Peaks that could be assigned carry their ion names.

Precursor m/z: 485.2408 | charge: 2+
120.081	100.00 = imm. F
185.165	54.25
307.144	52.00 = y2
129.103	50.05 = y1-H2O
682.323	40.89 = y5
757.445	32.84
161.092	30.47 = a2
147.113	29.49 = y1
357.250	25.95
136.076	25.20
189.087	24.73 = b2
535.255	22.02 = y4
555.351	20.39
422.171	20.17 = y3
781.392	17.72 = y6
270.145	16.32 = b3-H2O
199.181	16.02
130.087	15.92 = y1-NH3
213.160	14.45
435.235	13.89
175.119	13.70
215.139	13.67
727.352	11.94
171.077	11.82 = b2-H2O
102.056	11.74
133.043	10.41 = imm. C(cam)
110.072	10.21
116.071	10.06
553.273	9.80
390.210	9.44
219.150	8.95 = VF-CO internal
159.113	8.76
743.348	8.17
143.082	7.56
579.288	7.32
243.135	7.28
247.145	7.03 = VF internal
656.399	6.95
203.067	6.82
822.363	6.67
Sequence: TSVFLDC[Carbamidomethyl]K
Certainty: high
Formula: C42H68N10O14S
Theoretical neutral mass: 968.4637 Da
Intensity explained: 56%
Backbone bonds with an ion: 6 of 7
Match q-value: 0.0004
Protein: Elongin-B (LOC116287316, A0A6P8H322)
Location: 32-39
Observed mass: 968.467 Da

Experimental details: Taxon: Actinia fragacea. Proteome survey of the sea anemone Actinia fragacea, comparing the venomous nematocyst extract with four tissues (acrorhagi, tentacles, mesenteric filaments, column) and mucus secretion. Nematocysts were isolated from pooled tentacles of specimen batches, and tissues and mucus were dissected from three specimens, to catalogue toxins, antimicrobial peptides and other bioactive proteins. The sample: extract: SDT buffer protein extract, trypsin digest. Digestion was done with trypsin. MS2 spectra: HCD, acquired on Q Exactive HF.